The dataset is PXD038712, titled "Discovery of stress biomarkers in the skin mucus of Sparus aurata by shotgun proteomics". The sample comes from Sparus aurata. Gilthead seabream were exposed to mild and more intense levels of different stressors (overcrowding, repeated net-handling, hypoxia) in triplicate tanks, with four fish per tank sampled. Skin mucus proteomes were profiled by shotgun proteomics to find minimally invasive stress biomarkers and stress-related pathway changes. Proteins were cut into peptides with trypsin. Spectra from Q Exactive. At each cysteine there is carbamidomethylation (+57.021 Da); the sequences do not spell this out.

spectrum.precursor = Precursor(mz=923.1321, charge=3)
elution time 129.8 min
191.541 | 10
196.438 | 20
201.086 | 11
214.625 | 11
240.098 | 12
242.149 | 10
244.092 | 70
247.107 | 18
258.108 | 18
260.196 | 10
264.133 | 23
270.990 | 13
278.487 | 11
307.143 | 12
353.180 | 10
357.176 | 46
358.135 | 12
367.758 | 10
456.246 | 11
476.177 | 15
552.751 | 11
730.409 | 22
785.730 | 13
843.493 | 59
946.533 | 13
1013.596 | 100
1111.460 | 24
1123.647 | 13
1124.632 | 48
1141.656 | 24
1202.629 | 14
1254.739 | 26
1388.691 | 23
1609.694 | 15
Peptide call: QYSDKYDEVGAEQLQGLLNDQILK (confidence 90%)
Modifications: none
Molecular formula: C121H191N31O43
Calculated mass: 2766.3712 Da
Precursor mass error: +1.2 ppm
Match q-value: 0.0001
Protein match: Calpain-1 catalytic subunit-like (LOC115565931, A0A671WT99)
Measured neutral mass: 2766.374 Da
Ions assigned: int AE at 201.086; int EQ-H2O at 240.098; int QL at 242.149; int DQ at 244.092; int EQ at 258.108; y2 at 260.196; a2 at 264.133; int DQI at 357.176; int NDQ at 358.135; int LLND at 456.246; b4-H2O at 476.177; y6 at 730.409; y7 at 843.493; y9 at 1013.596; b9-NH3 at 1111.460; y10-H2O at 1123.647; y10-NH3 at 1124.632; y10 at 1141.656; y11 at 1254.739; b14-NH3 at 1609.694